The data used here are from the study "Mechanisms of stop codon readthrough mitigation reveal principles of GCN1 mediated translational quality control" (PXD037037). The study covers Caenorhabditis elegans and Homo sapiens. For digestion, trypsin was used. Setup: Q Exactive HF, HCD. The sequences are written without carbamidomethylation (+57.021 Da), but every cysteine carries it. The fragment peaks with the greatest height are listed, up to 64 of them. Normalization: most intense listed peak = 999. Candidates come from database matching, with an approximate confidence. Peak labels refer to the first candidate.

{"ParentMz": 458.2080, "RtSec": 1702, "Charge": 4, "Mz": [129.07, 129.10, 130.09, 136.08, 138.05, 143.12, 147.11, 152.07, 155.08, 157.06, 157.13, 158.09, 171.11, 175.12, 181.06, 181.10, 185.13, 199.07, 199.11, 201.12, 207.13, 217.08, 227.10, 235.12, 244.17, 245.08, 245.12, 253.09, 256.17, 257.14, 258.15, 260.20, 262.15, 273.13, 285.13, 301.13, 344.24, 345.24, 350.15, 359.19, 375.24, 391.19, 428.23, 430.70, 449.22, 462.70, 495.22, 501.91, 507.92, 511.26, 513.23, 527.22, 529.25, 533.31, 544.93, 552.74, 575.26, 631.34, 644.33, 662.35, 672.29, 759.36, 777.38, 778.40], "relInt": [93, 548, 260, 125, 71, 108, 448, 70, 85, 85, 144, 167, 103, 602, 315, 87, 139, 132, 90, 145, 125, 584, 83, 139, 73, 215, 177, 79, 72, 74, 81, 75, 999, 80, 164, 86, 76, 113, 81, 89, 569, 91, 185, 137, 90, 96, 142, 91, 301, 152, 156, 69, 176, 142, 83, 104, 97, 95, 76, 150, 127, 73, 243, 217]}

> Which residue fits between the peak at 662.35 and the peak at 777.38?
Spacing 115.03 -> aspartate (D), residue mass 115.03.

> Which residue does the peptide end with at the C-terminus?
R, arginine.

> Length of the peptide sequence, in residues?
The peptide has 16 residues.

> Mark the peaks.
- y1, 175.12
- y2, 262.15
- y3, 375.24
- y5, 533.31
- y6, 662.35
- y7, 777.38
- y14^3, 529.25
- b2, 245.08
- b6, 672.29
- b9^2, 527.22
- y1-NH3, 158.09
- y2-NH3, 245.12
- y7-H2O, 759.36
- a2, 217.08
- internal PHD, 350.15
- internal GTLS, 359.19
- internal VRGD, 428.23

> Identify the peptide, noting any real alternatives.
DEVRGDM[+15.9949]PHDEGTLSR
P(correct): 0.99
Other candidates: none in contention

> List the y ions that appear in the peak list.
y1, y2, y3, y5, y6, y7 and y14.

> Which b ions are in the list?
b2, b6 and b9.

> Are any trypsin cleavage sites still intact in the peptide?
The number of missed sites is 1: after R4.

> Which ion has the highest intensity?
m/z 262.15 is labelled y2, which refers to the last 2 residues (SR), charge 1+.